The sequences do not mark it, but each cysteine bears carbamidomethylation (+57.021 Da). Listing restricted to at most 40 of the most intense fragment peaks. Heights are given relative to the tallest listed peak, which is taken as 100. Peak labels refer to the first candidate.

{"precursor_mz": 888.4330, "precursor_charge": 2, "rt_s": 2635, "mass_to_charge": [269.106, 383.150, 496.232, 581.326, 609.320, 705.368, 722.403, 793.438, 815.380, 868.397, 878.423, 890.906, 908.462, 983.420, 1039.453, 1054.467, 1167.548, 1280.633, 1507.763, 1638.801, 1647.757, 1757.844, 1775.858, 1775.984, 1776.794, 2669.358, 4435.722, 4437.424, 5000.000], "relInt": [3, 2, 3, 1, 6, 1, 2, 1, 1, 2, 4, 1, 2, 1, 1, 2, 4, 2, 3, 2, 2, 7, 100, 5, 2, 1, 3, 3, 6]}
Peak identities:
* 1775.858 = parent
* 609.320 = b5
* 1167.548 = y9
* 496.232 = b4
* 269.106 = b2
* 1507.763 = y12
* 1638.801 = y13
* 868.397 = y6
* 722.403 = b6
* 1054.467 = y8
* 1280.633 = y10
* 908.462 = b8
* 383.150 = b3
* 793.438 = b7
* 705.368 = b6-NH3
* 581.326 = a5
* 815.380 = b13^2
* 983.420 = y7
Likeliest peptide: HMNLILADCEEFRK
How sure: 99%
Mods: only the fixed ones
Monoisotopic mass: 1774.8495 Da
Bonds covered: 9 of 13
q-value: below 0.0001
Stretches of unproven order: C9-R13

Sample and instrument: Derived from Adineta vaga. Recorded for this sample: material: whole animal soluble protein extract. The proteins were cleaved with trypsin. The measurements were made on timsTOF Pro.